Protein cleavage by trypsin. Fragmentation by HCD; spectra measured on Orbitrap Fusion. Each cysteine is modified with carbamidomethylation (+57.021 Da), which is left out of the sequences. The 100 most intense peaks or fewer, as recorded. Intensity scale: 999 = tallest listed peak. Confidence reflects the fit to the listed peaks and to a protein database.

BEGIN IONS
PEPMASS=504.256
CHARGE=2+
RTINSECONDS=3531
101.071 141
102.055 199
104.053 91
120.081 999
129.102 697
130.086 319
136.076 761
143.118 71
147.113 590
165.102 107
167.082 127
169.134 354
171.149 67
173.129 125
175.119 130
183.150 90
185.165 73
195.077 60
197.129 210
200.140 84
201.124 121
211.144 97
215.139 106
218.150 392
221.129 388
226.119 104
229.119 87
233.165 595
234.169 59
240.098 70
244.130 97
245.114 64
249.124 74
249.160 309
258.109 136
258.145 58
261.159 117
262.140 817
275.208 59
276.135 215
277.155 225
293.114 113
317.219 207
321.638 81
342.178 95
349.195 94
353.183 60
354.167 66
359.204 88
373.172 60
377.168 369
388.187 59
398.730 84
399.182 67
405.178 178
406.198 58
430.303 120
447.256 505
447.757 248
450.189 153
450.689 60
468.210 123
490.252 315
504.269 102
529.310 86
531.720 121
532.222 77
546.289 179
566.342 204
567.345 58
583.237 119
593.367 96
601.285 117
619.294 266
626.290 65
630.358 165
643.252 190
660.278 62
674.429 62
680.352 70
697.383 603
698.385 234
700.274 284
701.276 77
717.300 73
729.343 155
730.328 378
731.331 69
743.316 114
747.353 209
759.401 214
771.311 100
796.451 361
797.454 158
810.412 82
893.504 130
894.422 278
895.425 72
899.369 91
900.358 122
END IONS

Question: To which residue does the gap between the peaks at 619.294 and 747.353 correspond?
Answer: Between the peaks lies a gap of 128.059, matching glutamine (Q), for which the residue mass is 128.059.

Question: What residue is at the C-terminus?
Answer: Lysine, i.e. K.

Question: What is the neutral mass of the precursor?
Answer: 1006.497 Da, where the mass equals 2 times (m/z − 1.00728).

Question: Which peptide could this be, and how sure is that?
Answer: IFQELDDK - 99%

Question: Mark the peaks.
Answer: imm. F at 120.081 | y2 at 262.140 | y1-H2O at 129.102 | a2 at 233.165 | y1 at 147.113 | y6-NH3 at 730.328 | y3 at 377.168 | y1-NH3 at 130.086 | y4 at 490.252 | y7 at 894.422 | y5 at 619.294 | y6 at 747.353 | imm. E at 102.055 | FQE internal at 405.178 | b6-NH3 at 729.343 | imm. Q at 101.071 | b2 at 261.159 | y5-H2O at 601.285 | y2-H2O at 244.130 | y7 iso1 at 895.425 | y6-NH3 iso1 at 731.331 | y2-NH3 at 245.114 | a2 iso1 at 234.169

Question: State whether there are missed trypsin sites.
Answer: Missed sites: 0.

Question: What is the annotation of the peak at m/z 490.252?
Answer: m/z 490.252 is identified as y4, representing the last 4 residues (LDDK), charge 1+.

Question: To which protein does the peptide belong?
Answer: HD domain-containing protein (HMPREF0397_0541, D5RBF6), residues 139 to 146.